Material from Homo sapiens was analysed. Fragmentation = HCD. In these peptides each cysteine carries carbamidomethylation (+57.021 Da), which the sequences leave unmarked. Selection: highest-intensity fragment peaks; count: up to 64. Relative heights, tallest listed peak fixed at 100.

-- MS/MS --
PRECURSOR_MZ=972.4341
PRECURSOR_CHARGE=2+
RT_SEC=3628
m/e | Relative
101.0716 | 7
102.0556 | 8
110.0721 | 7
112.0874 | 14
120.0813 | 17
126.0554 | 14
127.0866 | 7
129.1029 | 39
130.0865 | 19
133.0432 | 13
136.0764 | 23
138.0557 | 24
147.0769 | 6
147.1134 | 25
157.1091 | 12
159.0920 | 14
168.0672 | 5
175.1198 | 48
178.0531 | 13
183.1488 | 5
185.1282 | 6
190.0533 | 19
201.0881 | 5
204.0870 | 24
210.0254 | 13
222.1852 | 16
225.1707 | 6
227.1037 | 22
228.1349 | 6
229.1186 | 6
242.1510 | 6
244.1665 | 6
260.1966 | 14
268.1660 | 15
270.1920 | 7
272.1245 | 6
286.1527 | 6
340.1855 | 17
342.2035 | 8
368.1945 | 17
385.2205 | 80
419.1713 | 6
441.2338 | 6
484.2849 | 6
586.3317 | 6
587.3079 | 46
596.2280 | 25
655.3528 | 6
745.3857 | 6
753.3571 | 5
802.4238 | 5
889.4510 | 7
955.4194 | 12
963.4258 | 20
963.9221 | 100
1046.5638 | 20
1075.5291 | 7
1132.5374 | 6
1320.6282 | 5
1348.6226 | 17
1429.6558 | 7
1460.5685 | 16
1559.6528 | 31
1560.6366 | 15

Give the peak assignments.
102.06 (imm E), 112.09 (imm R-NH3), 120.08 (imm F), 133.04 (imm C(cam)), 157.11 (y1-H2O), 159.09 (imm W), 175.12 (y1), 229.12 (LD internal), 270.19 (b2), 272.12 (DVG internal), 368.19 (b3-NH3), 385.22 (b3), 419.17 (y3-NH3), 484.28 (b4), 596.23 (y4), 655.35 (b6), 802.42 (b7), 889.45 (b8), 963.43 (precursor-H2O++), 963.92 (precursor-NH3++), 1075.53 (b9), 1132.54 (b10), 1320.63 (a12), 1348.62 (b12), 1460.57 (y12), 1559.65 (y13)

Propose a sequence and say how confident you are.
RLDVGNFSWGSECCTR
Est. probability: 90%

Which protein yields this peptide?
Small ribosomal subunit protein eS8 (RPS8, P62241), residues 59 to 74.

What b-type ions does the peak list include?
b2, b3, b4, b6, b7, b8, b9, b10 and b12.

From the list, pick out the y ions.
y1, y4, y12 and y13.